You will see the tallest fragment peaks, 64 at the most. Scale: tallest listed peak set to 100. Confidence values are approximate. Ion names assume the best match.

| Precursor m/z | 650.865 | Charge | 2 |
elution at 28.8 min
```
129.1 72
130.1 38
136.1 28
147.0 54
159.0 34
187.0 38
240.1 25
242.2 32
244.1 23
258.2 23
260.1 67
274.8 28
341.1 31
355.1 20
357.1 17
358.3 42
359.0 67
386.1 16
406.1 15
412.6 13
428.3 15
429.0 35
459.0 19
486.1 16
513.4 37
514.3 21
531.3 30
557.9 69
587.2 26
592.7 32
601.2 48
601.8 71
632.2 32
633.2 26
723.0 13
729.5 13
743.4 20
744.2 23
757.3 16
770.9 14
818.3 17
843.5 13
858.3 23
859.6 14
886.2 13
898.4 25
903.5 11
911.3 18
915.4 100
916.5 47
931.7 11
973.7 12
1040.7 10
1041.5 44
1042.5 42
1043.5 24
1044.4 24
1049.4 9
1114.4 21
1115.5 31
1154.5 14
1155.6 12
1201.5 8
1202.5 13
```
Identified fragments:
y1-H2O 129.1
y1 147.0
a2 159.0
b2 187.0
b3-H2O 240.1
y2-H2O 242.2
b3 258.2
y2 260.1
y3-H2O 357.1
b4 386.1
y4 531.3
y10^2 557.9
y11^2 601.8
y6 743.4
y7 858.3
y8-NH3 or a9 898.4
y8 915.4
y8 iso1 916.5
b10 1041.5
y9 1043.5
b11 1154.5
b11 iso1 1155.6
y11 1201.5
Sequence: VSAQGDLVRDLK
Estimated confidence: near certain
Calculated mass: 1299.7147 Da
Share of listed intensity explained: 48%
Cleavages seen: 9 of 11
Source protein: Bifunctional glutamate/proline--tRNA ligase (eprs1.L, A0A8J1KP01)
Residues: 875-886
Taxon: Xenopus laevis
Observed mass: 1299.715 Da
Stretches of unproven order: L7-V8, R9-D10

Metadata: Sample species: Xenopus laevis. Conditions of this sample: material: egg extract; extract: biotinylated H3.3 N-terminal tail peptide pull-down, streptavidin beads. Proteolysis was carried out with trypsin. Spectra were recorded on Orbitrap Fusion using HCD fragmentation. Fragment m/z values are accurate only to about 0.5.